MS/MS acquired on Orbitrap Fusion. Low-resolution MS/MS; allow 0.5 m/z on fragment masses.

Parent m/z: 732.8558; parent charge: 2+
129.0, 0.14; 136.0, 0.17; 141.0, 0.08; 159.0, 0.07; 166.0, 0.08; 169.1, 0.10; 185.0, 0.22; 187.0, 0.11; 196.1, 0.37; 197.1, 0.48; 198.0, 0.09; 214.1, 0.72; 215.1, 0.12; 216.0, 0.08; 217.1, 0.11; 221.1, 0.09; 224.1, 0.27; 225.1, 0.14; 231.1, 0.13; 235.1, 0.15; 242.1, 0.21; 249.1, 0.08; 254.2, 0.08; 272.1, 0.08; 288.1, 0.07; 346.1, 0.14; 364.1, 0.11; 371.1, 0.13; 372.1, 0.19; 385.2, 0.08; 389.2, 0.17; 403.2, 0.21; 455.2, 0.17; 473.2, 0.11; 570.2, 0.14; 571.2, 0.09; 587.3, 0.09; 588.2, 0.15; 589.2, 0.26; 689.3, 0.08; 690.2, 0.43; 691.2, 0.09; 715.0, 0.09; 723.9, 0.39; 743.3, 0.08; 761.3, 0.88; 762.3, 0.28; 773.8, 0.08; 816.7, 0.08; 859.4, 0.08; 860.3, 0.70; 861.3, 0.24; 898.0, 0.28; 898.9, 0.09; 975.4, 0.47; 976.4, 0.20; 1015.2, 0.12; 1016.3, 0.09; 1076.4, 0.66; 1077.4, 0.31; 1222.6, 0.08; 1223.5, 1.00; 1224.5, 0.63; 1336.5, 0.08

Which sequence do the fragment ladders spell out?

A precursor at m/z 732.8558 with charge 2+ means a neutral mass of 1463.697 Da.

Reading the y ions from the C-terminus, with water plus a proton (19.018) as the start:
y(n) 185.0: +166.0 = a gap (residues unknown)
y(n) 272.1: +87.1 = S
y(n) 403.2: +131.1 = M
y(n) 589.2: +186.0 = a gap (could be W, or A + D, or E + G, or S + V, in either order)
y(n) 690.2: +101.0 = T
y(n) 761.3: +71.1 = A
y(n) 860.3: +99.0 = V
y(n) 975.4: +115.1 = D
y(n) 1076.4: +101.0 = T
y(n) 1223.5: +147.1 = F
y(n) 1336.5: +113.0 = L/I
Gap from the last y ion to MH+: 128.2 = K/Q

b ladder from the N-terminus, baseline proton = 1.007:
b2 242.1: +241.1 = a gap (could be K/Q + L/I, in either order)
b3 389.2: +147.1 = F

Putting the steps together: (K/Q)LFTDVAT<gap 186.0>MS<gap 166.0>. This is not a full sequence. Any L could be I.

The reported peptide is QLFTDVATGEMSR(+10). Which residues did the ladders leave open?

186.0 Da is GE, whose residues add up to 186.064.
166.0 Da is R(+10), whose residues add up to 166.109.
Total: 1463.695 Da calculated, 1463.697 Da from the precursor.

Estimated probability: 99%
What each peak is: 185.0 (y1+), 214.1 (a2+), 224.1 (b2-H2O+), 242.1 (b2+), 254.2 (y2-H2O+), 272.1 (y2+), 346.1 (y6++), 371.1 (b3-H2O+), 372.1 (b3-NH3+), 385.2 (y3-H2O+), 389.2 (b3+), 403.2 (y3+), 473.2 (b4-NH3+), 587.3 (b5-H2O+), 588.2 (b5-NH3+), 589.2 (y5+), 690.2 (y6+), 691.2 (y6+ 13C), 723.9 (parent-H2O++), 743.3 (y7-H2O+), 761.3 (y7+), 762.3 (y7+ 13C), 859.4 (b8-NH3+), 860.3 (y8+), 861.3 (y8+ 13C), 975.4 (y9+), 976.4 (y9+ 13C), 1076.4 (y10+), 1077.4 (y10+ 13C), 1223.5 (y11+), 1224.5 (y11+ 13C), 1336.5 (y12+)